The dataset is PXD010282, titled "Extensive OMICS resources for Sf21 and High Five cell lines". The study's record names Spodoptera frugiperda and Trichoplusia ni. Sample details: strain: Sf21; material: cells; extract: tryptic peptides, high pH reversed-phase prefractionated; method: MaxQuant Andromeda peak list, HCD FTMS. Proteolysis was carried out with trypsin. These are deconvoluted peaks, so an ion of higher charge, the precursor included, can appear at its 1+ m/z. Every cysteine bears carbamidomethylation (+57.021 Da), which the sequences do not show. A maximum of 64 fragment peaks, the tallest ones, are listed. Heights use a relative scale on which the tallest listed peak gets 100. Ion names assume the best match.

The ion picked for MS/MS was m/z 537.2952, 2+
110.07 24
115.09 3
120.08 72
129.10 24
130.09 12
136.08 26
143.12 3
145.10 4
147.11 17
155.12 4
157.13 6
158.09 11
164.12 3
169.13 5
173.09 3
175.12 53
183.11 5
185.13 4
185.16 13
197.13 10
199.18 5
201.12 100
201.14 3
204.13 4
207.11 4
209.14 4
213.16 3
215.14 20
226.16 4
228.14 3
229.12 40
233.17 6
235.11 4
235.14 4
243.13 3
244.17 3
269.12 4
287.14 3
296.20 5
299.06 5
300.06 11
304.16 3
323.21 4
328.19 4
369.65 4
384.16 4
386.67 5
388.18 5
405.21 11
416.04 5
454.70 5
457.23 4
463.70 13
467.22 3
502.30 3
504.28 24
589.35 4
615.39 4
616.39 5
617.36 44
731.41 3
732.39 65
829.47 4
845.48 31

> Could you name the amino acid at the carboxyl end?
Arginine, R.

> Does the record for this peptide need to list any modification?
None to report.

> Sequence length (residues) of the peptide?
Residues: 9.

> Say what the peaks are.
{"y_1-NH3": 158.09, "y_1": 175.12, "internal IV-CO": 185.16, "a_2": 201.12, "internal IV": 213.16, "b_2": 229.12, "y_2-NH3": 287.14, "y_2": 304.16, "internal DIV": 328.19, "y_3-NH3": 388.18, "y_3": 405.21, "b_4": 457.23, "y_4": 504.28, "y_5": 617.36, "y_6": 732.39, "y_7": 845.48}

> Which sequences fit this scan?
{"DLIDIVTER": "99%"}

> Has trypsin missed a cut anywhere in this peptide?
No missed sites.

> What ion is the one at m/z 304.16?
The ion observed at m/z 304.16 is y_2. It represents the last 2 residues (ER), charge 1+.